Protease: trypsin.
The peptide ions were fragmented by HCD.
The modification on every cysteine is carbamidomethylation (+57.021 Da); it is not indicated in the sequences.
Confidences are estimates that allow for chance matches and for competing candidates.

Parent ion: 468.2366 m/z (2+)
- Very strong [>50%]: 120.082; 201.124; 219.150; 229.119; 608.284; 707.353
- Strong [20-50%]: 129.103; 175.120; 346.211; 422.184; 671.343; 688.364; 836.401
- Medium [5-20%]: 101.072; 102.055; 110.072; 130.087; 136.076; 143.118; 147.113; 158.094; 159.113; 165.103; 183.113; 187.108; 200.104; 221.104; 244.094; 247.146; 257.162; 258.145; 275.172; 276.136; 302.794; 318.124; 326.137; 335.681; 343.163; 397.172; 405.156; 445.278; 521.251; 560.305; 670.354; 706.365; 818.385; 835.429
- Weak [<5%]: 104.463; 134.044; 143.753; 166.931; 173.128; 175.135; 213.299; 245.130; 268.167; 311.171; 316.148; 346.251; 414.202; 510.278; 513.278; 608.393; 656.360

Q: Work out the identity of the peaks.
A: 175.12 -> y1; 422.18 -> y3; 521.25 -> y4; 608.28 -> y5; 707.35 -> y6; 836.40 -> y7; 229.12 -> b2; 158.09 -> y1-NH3; 318.12 -> y2-NH3; 405.16 -> y3-NH3; 818.39 -> y7-H2O; 201.12 -> a2; 159.11 -> internal VS-CO; 187.11 -> internal VS; 102.06 -> Imm-E

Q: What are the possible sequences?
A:
* VEVSVSCR, high
Probable second peptide in the scan: VFQDVAQK [z=2] - 147.11 -> y1; 247.15 -> b2; 275.17 -> y2; 346.21 -> y3; 445.28 -> y4; 560.31 -> y5; 688.36 -> y6; 835.43 -> y7